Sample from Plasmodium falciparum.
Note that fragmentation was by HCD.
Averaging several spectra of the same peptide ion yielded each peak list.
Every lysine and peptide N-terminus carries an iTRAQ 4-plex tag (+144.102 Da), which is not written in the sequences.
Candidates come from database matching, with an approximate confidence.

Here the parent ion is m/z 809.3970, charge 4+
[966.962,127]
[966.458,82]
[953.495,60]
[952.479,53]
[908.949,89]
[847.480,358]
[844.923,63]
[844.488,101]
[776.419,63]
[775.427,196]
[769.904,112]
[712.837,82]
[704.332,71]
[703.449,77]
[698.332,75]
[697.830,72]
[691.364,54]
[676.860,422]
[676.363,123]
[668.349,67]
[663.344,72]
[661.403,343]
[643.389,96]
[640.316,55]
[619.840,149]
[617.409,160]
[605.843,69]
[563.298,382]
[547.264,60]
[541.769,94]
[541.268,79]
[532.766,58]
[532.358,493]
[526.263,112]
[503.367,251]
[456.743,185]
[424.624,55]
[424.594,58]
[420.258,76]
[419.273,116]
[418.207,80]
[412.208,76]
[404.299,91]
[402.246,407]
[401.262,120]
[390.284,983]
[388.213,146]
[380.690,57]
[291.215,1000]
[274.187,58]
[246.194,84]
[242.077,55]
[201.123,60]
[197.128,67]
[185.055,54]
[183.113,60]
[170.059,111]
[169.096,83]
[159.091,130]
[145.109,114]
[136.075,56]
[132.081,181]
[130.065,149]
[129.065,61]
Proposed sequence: NKEDHVNLNWYDDLNDDDNNIVK (99%)
Elemental formula: C131[13C]9H212N37[15N]3O48 | Calculated monoisotopic mass: 3233.5591 Da | Cleavages seen: 12 of 22 | Stretches of unproven order: N1-D4, V6-N7, Y11-D12, L14-N19
Labelled peaks:
| m/z | ion |
|---|---|
| 291.215 | y1 +K |
| 390.284 | y2 +V |
| 503.367 | y3 +I |
| 617.409 | y4 +N |
| 775.427 | b4 |
| 388.213 | b4^2 |
| 456.743 | b5^2 +H |
| 563.298 | b7^2 +VN |
| 619.840 | b8^2 +L |
| 676.860 | b9^2 +N |
| 769.904 | b10^2 +W |
| 908.949 | b12^2 +YD |
| 966.458 | b13^2 +D |
| 274.187 | y1-NH3 |
| 668.349 | b9-NH3^2 |
| 402.246 | KE internal |
| 136.075 | immonium Y |
| 159.091 | immonium W |
| 145.109 | tag ion |
| 776.419 | b4 iso1 |
| 966.962 | b13^2 iso1 |